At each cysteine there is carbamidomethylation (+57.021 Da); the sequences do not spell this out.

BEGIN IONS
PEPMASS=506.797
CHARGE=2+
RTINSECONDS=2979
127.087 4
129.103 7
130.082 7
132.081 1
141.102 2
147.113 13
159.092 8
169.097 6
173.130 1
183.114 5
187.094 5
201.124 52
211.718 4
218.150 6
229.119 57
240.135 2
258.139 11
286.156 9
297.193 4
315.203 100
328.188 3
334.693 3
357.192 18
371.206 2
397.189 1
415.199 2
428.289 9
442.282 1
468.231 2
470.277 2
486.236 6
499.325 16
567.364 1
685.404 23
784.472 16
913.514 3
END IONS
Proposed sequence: VEVWAIPAK, very strong
Molecular formula: C49H77N11O12
Theoretical neutral mass: 1011.5753 Da
Intensity explained: 90%
Backbone bonds with an ion: 8 of 8
Source protein: Aspartate--tRNA(Asp/Asn) ligase (aspS, Q57DZ8)
Residues: 324-332
Protein's organism: Brucella abortus
Measured neutral mass: 1011.579 Da
Residues whose order the peaks leave open: none
Assignments: {"y1-H2O": 129.103, "internal-PA-CO": 141.102, "y1": 147.113, "imm. W": 159.092, "internal-PA": 169.097, "a2": 201.124, "y2": 218.150, "b2": 229.119, "internal-VW": 286.156, "y3-H2O": 297.193, "y3": 315.203, "b3": 328.188, "y6-NH3 2+": 334.693, "internal-VWA": 357.192, "internal-WAI": 371.206, "internal-EVW-H2O": 397.189, "internal-EVW": 415.199, "y4": 428.289, "internal-VWAI": 470.277, "internal-EVWA": 486.236, "y5": 499.325, "y6": 685.404, "y7": 784.472, "y8": 913.514}

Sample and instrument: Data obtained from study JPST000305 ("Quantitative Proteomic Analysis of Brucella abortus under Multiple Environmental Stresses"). The sample derives from Brucella abortus. Experimental condition: strain: 104-M; material: cells. Protease used: trypsin. Measurements were performed with Q Exactive as the instrument.